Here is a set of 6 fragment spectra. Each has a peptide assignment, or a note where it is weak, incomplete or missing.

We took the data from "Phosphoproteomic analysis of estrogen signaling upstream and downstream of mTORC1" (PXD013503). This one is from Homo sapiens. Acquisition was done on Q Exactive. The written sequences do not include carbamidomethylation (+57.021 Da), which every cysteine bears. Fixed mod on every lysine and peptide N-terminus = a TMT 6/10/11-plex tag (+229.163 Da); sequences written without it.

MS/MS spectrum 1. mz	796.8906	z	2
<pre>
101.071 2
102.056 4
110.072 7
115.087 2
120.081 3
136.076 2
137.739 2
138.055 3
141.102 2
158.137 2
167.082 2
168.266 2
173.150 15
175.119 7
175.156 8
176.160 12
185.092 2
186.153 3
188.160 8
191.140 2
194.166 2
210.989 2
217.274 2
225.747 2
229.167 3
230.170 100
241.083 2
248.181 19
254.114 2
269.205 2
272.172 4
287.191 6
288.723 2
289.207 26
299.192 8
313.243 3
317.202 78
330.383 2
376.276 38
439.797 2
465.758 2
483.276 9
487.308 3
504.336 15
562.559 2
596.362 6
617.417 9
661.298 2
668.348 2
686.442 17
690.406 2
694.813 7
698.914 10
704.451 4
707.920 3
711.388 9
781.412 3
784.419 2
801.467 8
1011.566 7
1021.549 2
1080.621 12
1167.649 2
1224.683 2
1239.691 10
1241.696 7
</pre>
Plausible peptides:
* SPS[+79.9663]IDS[+79.9663]IQK (fair)
* S[+79.9663]PSIDS[+79.9663]IQK (speculative)
Precursor neutral mass: 1591.767 Da
Ion assignments (first sequence): 101.07 Imm-Q, 230.17 whole tag, 289.21 a1, 317.20 b1, 376.28 y1, 483.28 b3-H3PO4, 487.31 y2-NH3, 504.34 y2, 596.36 b4-H3PO4, 617.42 y3, 686.44 y4-H3PO4, 711.39 b5-H3PO4, 784.42 y4, 801.47 y5-H3PO4

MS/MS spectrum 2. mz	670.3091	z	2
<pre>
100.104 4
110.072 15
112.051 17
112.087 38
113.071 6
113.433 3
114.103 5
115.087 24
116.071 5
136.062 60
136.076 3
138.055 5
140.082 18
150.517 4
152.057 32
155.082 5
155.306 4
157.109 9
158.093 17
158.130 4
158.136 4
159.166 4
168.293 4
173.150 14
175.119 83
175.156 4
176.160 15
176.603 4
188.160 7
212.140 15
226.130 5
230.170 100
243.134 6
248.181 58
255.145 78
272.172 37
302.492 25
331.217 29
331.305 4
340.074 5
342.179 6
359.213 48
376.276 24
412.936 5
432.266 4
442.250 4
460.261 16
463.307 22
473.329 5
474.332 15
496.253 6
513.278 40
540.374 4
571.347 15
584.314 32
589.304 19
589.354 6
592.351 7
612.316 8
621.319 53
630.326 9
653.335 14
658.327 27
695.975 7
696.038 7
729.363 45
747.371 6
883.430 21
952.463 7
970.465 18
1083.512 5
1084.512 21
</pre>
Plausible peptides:
* ETES[+79.9663]APGSPR (good)
Bond coverage: 7 of 9
Protein match: La-related protein 1 (LARP1, Q6PKG0)
Precursor neutral mass: 1338.604 Da
Ion assignments: 112.09 Imm-R-NH3, 155.08 internal PG, 157.11 y1-H2O, 158.09 y1-NH3, 175.12 y1, 230.17 whole tag, 255.15 y2-NH3, 272.17 y2, 331.22 a1, 342.18 y3-NH3, 359.21 b1, 432.27 a2, 442.25 b2-H2O, 460.26 b2, 496.25 y5-NH3, 513.28 y5, 584.31 y6, 589.30 b3, 621.32 p-H3PO4^2, 653.34 y7-H3PO4, 658.33 b4-H3PO4, 729.36 b5-H3PO4, 883.43 b7-H3PO4, 970.47 b8-H3PO4

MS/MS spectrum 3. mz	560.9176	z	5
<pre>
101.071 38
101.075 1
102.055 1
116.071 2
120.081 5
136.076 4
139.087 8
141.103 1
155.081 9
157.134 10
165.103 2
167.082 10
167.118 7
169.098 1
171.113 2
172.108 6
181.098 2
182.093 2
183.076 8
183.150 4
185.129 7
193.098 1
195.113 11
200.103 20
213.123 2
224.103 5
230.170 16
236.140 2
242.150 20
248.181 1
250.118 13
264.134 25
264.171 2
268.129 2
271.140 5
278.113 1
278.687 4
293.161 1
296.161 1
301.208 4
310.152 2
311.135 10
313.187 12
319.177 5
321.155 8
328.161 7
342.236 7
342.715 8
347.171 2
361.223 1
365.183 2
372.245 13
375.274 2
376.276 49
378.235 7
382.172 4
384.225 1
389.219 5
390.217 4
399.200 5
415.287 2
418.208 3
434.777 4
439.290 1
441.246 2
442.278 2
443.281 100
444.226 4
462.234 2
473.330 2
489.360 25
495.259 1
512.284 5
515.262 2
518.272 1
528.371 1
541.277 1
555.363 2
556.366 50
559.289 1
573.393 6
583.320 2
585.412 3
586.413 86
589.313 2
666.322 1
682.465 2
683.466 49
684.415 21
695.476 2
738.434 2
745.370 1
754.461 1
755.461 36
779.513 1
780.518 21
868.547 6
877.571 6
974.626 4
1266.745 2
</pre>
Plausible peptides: no reliable match
Precursor neutral mass: 2799.552 Da

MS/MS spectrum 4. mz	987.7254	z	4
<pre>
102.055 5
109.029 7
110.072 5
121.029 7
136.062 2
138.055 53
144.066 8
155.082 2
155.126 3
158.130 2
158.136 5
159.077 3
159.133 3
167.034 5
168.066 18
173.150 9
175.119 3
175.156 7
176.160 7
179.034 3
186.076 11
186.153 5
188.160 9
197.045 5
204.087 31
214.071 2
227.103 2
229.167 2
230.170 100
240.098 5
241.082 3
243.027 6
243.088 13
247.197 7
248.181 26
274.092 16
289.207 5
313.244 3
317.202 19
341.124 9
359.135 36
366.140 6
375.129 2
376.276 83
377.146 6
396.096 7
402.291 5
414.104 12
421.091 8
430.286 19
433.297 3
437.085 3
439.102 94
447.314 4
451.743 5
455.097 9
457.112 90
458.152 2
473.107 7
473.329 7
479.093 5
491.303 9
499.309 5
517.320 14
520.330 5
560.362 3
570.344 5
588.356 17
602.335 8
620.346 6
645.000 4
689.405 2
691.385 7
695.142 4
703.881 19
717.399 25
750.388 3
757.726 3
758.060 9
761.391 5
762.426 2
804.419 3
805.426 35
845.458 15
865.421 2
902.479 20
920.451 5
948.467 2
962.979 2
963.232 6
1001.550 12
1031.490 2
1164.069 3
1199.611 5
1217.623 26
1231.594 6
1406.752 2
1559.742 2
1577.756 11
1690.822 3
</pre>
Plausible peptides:
* SLSAEQGVTDGTSDIPERGNT[+79.9663]DKEDNAEDK via the M+2 peak (tentative)
* SLSAEQGVTDGTS[+79.9663]DIPERGNTDKEDNAEDK via the M+2 peak (speculative)
* SLSAEQGVTDGT[+79.9663]SDIPERGNTDKEDNAEDK via the M+2 peak (speculative)
Protein match: Chromodomain-helicase-DNA-binding protein 6 (CHD6, Q8TD26)
Precursor neutral mass: 3946.872 Da (M+2 peak)
Ion assignments (first sequence): 102.06 Imm-E, 230.17 whole tag, 289.21 a1, 317.20 b1, 376.28 y1, 402.29 a2, 430.29 b2, 491.30 y2, 499.31 b3-H2O, 517.32 b3, 560.36 a4, 570.34 b4-H2O, 588.36 b4, 602.34 y3-H2O, 620.35 y3, 689.41 a5, 691.39 y4, 703.88 y8^2, 717.40 b5, 761.39 y9^2, 805.43 y5, 845.46 b6, 902.48 b7, 920.45 y6, 1001.55 b8, 1031.49 y7-H2O, 1164.07 b21-H3PO4^2, 1199.61 b10-H2O, 1217.62 b10, 1406.75 y8, 1559.74 b14-H2O, 1577.76 b14, 1690.82 b15

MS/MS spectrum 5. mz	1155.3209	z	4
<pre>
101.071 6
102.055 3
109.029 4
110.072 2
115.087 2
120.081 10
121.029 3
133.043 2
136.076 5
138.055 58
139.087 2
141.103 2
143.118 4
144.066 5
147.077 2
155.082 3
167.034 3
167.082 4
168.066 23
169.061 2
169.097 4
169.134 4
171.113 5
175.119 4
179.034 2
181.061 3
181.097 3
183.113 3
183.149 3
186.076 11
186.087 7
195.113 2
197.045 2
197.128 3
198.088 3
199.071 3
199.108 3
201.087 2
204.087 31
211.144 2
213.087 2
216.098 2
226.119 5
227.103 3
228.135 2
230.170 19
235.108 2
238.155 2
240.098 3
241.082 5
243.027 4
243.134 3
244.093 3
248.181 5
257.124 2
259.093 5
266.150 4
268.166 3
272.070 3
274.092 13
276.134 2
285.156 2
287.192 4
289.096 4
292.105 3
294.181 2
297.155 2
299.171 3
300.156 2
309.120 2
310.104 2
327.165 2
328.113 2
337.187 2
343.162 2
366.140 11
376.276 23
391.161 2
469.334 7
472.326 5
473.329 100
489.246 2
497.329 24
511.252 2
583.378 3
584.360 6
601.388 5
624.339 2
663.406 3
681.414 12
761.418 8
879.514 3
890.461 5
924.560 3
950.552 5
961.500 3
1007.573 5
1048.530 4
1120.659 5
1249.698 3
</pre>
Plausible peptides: none found
Precursor neutral mass: 4617.254 Da

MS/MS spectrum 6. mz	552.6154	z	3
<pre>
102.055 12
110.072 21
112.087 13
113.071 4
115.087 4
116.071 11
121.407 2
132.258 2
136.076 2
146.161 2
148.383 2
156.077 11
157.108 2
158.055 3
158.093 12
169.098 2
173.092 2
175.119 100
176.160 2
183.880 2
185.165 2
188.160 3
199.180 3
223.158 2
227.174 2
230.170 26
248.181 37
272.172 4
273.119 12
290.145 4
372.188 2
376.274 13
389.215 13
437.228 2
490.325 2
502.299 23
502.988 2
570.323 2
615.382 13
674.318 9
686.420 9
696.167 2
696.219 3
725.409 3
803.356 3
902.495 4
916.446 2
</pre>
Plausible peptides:
* RSNS[+79.9663]SEALLVDR (fair)
* RSNSS[+79.9663]EALLVDR (speculative)
* RS[+79.9663]NSSEALLVDR (speculative)
Protein match: Coiled-coil domain-containing protein 120 (CCDC120, Q96HB5)
Precursor neutral mass: 1654.824 Da
Ion assignments (first sequence): 102.06 Imm-E, 112.09 Imm-R-NH3, 157.11 y1-H2O, 158.09 y1-NH3, 175.12 y1, 199.18 internal LL-CO, 227.17 internal LL, 230.17 whole tag, 273.12 y2-NH3, 290.15 y2, 372.19 y3-NH3, 389.22 y3, 502.30 y4, 570.32 b3-NH3, 615.38 y5, 686.42 y6, 902.50 y8